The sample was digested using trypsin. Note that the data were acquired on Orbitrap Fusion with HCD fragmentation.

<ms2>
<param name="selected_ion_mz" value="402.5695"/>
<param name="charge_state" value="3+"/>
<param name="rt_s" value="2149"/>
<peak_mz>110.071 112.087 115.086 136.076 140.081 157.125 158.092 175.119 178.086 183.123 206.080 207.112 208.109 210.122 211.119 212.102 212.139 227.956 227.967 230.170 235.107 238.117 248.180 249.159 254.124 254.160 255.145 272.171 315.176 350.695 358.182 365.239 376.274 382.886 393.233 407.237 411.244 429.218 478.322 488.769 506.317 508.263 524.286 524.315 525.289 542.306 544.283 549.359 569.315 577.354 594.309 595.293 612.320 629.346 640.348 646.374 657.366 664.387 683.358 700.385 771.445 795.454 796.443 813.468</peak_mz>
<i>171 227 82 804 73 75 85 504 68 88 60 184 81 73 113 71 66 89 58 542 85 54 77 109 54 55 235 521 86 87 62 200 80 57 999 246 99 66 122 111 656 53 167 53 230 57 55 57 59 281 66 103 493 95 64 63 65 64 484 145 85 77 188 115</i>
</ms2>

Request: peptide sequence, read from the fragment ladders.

The precursor, m/z 402.5695 with charge state 3+, has neutral mass 1204.687 Da.

y ladder from the C-terminus, baseline water + proton = 19.018:
y1 175.119: +156.101 = R
y2 272.171: +97.052 = P
y? 629.346: +357.175 = residues not identified by this step
y? 700.385: +71.039 = A
y? 813.468: +113.083 = L/I
MH+ exceeds the last y ion by 392.23, corresponding to Y with the terminal +229.16

The b series is read from the N-terminus and starts from a proton (1.007):
b1 393.233: +392.226 = Y with the terminal +229.16
b2 506.317: +113.084 = L/I
b3 577.354: +71.037 = A
b4 664.387: +87.033 = S

The complement of y 272.171 lies 270.14 from b 664.387: maybe N + R; order not shown

Combined: (tmt)-YLAS[gap 270.14]PR. These steps give only the mass of each gap. L = Leu or Ile.

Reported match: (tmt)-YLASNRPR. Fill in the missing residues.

Gap 270.14 -> NR (270.144)
Peptide mass: 1204.688 Da (calculated).

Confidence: very strong
Annotated peaks: [(175.119, "y_1"), (272.171, "y_2"), (629.346, "y_5"), (315.176, "y_5^2"), (700.385, "y_6"), (350.695, "y_6^2"), (813.468, "y_7"), (407.237, "y_7^2"), (393.233, "b_1"), (506.317, "b_2"), (577.354, "b_3"), (664.387, "b_4"), (158.092, "y_1-17"), (254.160, "y_2-18"), (255.145, "y_2-17"), (411.244, "y_3-17"), (525.289, "y_4-17"), (612.320, "y_5-17"), (683.358, "y_6-17"), (795.454, "y_7-18"), (796.443, "y_7-17"), (646.374, "b_4-18"), (365.239, "a_1"), (478.322, "a_2"), (549.359, "a_3"), (358.182, "int SNR"), (429.218, "int ASNR"), (112.087, "immonium R-17"), (136.076, "immonium Y"), (230.170, "cleaved tag")]